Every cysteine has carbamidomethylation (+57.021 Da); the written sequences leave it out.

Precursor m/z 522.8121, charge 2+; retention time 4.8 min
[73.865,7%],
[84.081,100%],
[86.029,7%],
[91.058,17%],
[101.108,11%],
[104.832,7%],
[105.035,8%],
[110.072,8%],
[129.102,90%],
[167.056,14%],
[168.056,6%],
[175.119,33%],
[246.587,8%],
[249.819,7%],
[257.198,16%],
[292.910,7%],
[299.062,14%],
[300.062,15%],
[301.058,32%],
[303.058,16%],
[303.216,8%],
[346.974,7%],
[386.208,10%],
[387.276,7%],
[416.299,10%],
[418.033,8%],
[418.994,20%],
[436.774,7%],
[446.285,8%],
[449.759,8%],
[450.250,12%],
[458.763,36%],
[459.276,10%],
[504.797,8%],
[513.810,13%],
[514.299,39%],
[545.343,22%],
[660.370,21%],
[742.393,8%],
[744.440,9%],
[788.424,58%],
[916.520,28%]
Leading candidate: KKQDELKR (99%)
Mods: none
Calculated mass: 1043.6087 Da
Explained intensity: 55%
Protein: ATP synthase F(0) complex subunit e, mitochondrial (ATP5ME, P56385)
Residues: 49-56
Observed mass: 1043.610 Da
Residues the ladder does not order: none
Labelled peaks: 84.081 Imm-K-NH3; 101.108 a1; 175.119 y1; 257.198 b2; 303.216 y2; 386.208 y6-NH3++; 416.299 y3; 449.759 y7-H2O++; 450.250 y7-NH3++; 458.763 y7++; 513.810 precursor-H2O++; 514.299 precursor-NH3++; 545.343 y4; 660.370 y5; 788.424 y6; 916.520 y7

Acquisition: Organisms in this study: Homo sapiens and Mus musculus. Digestion protease: trypsin. These spectra were measured on Q Exactive.